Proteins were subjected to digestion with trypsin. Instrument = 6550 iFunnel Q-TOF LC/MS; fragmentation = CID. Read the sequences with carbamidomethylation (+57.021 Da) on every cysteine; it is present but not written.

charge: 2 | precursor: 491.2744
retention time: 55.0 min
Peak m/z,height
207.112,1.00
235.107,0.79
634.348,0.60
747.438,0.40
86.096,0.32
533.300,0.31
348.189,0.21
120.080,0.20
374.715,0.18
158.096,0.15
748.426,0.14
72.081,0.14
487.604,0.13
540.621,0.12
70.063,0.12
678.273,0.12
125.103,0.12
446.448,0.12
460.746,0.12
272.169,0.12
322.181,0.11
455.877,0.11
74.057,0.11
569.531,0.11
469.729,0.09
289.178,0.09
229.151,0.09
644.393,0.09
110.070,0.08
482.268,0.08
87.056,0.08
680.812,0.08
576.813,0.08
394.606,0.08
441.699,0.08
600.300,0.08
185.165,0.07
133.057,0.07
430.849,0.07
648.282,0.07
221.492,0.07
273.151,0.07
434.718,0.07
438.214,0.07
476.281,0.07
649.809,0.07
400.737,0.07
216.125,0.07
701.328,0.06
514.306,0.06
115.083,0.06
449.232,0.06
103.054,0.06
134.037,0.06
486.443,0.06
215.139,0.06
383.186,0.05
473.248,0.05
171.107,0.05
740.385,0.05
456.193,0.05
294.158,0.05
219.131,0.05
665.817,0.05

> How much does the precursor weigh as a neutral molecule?
Evaluating 2 × (m/z − 1.00728) gives 980.534 Da.

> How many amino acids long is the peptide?
9 residues in total.

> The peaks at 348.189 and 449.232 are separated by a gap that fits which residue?
Observed difference: 101.043. Matching residue: threonine (T). Residue mass: 101.048.

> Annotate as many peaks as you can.
a2 at 207.112 | b2 at 235.107 | y6 at 634.348 | y7 at 747.438 | L/I immonium at 86.096 | y5 at 533.300 | b3 at 348.189 | F immonium at 120.080 | p-H2O(2+) at 482.268 | y4 at 476.281 | b4 at 449.232 | int. LT at 215.139

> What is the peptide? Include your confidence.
{"SFLTGLTSR": "95%"}

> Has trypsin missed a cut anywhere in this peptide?
None.

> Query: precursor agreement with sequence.
The expected m/z is 491.2718, making the error +5.2 ppm.